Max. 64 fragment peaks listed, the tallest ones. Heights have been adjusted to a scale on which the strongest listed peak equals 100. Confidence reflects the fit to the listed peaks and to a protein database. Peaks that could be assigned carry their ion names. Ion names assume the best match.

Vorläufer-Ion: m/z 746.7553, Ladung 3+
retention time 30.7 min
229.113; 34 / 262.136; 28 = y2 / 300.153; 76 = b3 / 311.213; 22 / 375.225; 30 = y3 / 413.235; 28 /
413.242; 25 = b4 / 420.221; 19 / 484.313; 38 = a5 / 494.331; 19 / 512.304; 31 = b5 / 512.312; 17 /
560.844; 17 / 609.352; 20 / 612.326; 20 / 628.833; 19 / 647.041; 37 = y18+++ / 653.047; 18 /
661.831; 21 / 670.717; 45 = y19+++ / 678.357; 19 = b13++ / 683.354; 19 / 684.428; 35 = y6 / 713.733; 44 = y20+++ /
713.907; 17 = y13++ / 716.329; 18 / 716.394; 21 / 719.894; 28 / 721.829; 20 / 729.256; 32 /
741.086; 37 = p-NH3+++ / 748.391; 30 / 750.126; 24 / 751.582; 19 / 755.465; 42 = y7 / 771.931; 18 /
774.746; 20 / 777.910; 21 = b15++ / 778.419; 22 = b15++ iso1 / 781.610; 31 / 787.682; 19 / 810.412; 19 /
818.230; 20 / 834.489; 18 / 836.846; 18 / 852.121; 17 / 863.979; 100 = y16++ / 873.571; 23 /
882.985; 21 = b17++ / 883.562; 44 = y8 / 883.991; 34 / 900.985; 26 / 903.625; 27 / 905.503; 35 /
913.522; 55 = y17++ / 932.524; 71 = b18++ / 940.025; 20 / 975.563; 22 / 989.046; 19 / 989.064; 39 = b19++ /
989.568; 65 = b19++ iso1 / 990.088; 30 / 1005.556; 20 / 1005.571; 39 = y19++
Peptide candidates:
- VEALVGKDMANQVKAPLVLKD, probability 0.99
Mods: none
Calculated monoisotopic mass: 2237.2453 Da
Share of listed intensity explained: 52%
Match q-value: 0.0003
Taxon: Mus musculus
Observed mass: 2237.244 Da

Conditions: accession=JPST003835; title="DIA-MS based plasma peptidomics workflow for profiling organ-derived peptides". The sample was taken from Mus musculus. Conditions of this sample: material: muscle; extract: endogenous peptide extract. Digestion: none; peptides measured without protease treatment. Note that the instrument was timsTOF HT.